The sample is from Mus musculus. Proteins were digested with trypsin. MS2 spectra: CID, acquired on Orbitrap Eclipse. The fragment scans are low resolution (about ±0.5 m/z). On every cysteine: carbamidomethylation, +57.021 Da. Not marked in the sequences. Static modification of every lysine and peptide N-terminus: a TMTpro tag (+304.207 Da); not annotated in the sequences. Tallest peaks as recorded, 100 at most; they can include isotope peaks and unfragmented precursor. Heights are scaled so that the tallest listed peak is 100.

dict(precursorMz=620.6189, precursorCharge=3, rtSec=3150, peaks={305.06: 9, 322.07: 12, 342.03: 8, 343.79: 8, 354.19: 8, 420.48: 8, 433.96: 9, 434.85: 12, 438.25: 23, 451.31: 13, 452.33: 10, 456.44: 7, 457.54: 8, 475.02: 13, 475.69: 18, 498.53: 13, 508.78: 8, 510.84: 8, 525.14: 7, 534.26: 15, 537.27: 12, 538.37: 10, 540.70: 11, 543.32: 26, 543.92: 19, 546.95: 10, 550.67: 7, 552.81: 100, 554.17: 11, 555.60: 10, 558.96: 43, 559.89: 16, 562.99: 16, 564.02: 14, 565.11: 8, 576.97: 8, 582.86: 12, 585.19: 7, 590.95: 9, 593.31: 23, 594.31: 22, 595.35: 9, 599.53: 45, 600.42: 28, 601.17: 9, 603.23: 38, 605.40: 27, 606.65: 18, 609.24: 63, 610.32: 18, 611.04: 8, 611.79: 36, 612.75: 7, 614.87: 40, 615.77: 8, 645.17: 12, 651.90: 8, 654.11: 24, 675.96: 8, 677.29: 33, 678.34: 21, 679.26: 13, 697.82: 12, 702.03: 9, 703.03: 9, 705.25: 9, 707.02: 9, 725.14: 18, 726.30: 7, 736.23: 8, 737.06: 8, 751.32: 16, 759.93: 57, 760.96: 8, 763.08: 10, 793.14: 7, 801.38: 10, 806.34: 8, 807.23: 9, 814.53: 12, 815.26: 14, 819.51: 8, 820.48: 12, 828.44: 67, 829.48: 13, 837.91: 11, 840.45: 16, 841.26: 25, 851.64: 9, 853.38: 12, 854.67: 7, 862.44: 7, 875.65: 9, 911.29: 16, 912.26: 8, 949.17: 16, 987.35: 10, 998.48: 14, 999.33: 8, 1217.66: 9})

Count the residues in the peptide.
13 amino acid residues.

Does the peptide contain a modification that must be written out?
The answer is no.

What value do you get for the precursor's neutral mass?
The value is 1858.835 Da, the product of (m/z − 1.00728) and 3.

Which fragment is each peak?
m/z 342.03: y2 +HW
m/z 554.17: y4 +PD
m/z 611.04: y5 +G
m/z 725.14: y6 +N
m/z 862.44: y7 +H
m/z 510.84: y9 2+ +AS
m/z 677.29: b3 +EWG
m/z 840.45: b4 +Y
m/z 911.29: b5 +A
m/z 998.48: b6 +S
m/z 654.11: b9 2+ +HNG
m/z 759.93: b11 2+ +PD
m/z 828.44: b12 2+ +H
m/z 552.81: b12 3+
m/z 611.79: y11-H2O 2+
m/z 819.51: b12-H2O 2+
m/z 614.87: p-H2O 3+
m/z 726.30: y6 M+1
m/z 912.26: b5 M+1
m/z 999.33: b6 M+1

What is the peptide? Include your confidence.
EWGYASHNGPDHW (prob. 0.99)

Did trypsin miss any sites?
None.